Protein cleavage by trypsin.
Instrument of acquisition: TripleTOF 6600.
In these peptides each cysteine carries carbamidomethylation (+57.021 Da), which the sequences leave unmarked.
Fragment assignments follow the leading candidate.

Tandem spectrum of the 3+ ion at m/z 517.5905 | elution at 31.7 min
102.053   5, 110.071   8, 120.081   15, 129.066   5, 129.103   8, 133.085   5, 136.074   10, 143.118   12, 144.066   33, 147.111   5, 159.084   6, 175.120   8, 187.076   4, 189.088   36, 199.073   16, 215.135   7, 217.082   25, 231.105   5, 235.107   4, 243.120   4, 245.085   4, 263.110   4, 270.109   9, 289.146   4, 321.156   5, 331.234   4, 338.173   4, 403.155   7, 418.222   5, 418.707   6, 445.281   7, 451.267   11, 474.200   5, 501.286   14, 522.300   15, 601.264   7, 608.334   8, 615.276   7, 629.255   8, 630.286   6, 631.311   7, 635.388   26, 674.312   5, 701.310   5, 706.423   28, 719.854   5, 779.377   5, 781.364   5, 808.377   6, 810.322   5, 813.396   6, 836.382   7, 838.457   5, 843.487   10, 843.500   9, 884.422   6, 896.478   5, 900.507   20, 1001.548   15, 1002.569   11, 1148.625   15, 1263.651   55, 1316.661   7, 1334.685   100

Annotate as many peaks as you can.
y1: 175.120
y3: 451.267
y4: 522.300
y5: 635.388
y6: 706.423
y7: 843.487
y8: 900.507
y9: 1001.548
y9++: 501.286
y10: 1148.625
y11: 1263.651
y12: 1334.685
b2: 217.082
y2-NH3: 321.156
y12-H2O: 1316.661
b2-H2O: 199.073
b3-H2O: 270.109
a2: 189.088
int(AD): 187.076
immonium H: 110.071
immonium F: 120.081
immonium Y: 136.074

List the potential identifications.
DTADFTGHALALYR [secure, 99%]

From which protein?
Rab GDP dissociation inhibitor (A0A1Z5KUR3), residues 180 to 193.

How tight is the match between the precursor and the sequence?
Theory gives m/z 517.5914; the error is then -1.8 ppm.